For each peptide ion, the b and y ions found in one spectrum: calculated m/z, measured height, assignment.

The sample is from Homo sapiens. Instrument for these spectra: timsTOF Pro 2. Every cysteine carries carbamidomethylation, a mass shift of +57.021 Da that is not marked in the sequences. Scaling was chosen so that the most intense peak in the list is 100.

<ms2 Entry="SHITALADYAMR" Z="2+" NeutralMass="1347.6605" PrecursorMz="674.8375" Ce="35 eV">
<Mz>338.182 439.230 540.260 1011.493 1124.577</Mz>
<rel>44 100 37 77 18</rel>
<ann>"b3" "b4" "y4" "y9" "y10"</ann>
</ms2>

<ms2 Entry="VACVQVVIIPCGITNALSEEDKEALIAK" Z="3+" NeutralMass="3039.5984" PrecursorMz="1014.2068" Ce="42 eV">
<Mz>331.143 430.212 558.270 657.339 756.407 869.491 887.520 1016.562 1030.022 1086.564 1143.106 1145.605 1192.641 1242.175 1306.204 1345.721 1355.738</Mz>
<rel>14 29 43 98 30 62 48 100 78 24 72 28 11 66 29 26 91</rel>
<ann>"b3" "b4" "b5" "b6" "b7" "b8" "y8" "y9" "y19++" "y20++" "y21++" "y10" "y22++" "y23++" "y24++" "y12" "y25++"</ann>
</ms2>

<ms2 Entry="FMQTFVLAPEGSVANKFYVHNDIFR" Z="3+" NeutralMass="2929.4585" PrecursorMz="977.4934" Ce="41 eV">
<Mz>279.116 322.187 401.204 407.175 435.271 508.222 550.298 655.291 664.341 754.359 801.400 867.443 883.952 900.469 938.480 997.000 1032.519 1063.532 1089.061 1138.595 1210.600 1212.129 1221.597 1262.653 1326.682 1392.202</Mz>
<rel>67 17 24 54 7 51 8 38 46 8 19 18 43 32 8 80 100 7 46 66 8 10 45 35 33 18</rel>
<ann>"b2" "y2" "y6++" "b3" "y3" "b4" "y4" "b5" "y5" "b6" "y6" "b7" "y15++" "y7" "b8" "y17++" "y18++" "y8" "y19++" "y20++" "y9" "y21++" "b11" "y22++" "y23++" "y24++"</ann>
</ms2>

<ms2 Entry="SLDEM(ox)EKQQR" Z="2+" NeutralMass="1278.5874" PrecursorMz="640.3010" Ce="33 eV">
<Mz>303.178 316.150 431.236 559.331 688.374 721.271 835.409 964.452 977.424 1079.479</Mz>
<rel>38 76 90 58 71 32 100 14 58 83</rel>
<ann>"y2" "b3" "y3" "y4" "y5" "b6" "y6" "y7" "b8" "y8"</ann>
</ms2>

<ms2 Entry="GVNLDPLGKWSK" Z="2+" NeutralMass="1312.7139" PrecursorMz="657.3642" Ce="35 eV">
<Mz>271.140 384.224 420.224 499.251 548.319 605.341 709.388 718.425 766.409 815.477 930.504 1043.588 1157.631</Mz>
<rel>44 19 36 20 22 36 5 13 26 100 23 5 11</rel>
<ann>"b3" "b4" "y3" "b5" "y4" "y5" "b7" "y6" "b8" "y7" "y8" "y9" "y10"</ann>
</ms2>

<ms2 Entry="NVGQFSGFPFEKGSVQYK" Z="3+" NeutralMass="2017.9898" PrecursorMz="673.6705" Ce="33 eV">
<Mz>310.176 543.285 546.267 591.811 665.346 681.357 693.856 737.372 809.452 810.906 903.446 934.442 938.494 952.981 1085.563 1182.615 1329.684</Mz>
<rel>41 31 31 30 8 44 20 35 18 100 18 30 7 61 28 65 29</rel>
<ann>"y2" "y9++" "b5" "y10++" "y11++" "y6" "y12++" "y13++" "y7" "y14++" "y16++" "b9" "y8" "y17++" "y9" "y10" "y11"</ann>
</ms2>

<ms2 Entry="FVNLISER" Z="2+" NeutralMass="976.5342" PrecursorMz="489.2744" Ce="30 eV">
<Mz>247.144 361.187 391.194 474.271 504.278 587.355 617.362 731.405 830.473</Mz>
<rel>35 66 38 23 74 16 43 100 37</rel>
<ann>"b2" "b3" "y3" "b4" "y4" "b5" "y5" "y6" "y7"</ann>
</ms2>

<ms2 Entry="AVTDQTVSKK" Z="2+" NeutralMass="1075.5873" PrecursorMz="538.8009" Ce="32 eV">
<Mz>275.208 461.308 515.246 562.356 616.294 805.441 906.489</Mz>
<rel>78 22 49 56 98 24 100</rel>
<ann>"y2" "y4" "b5" "y5" "b6" "y7" "y8"</ann>
</ms2>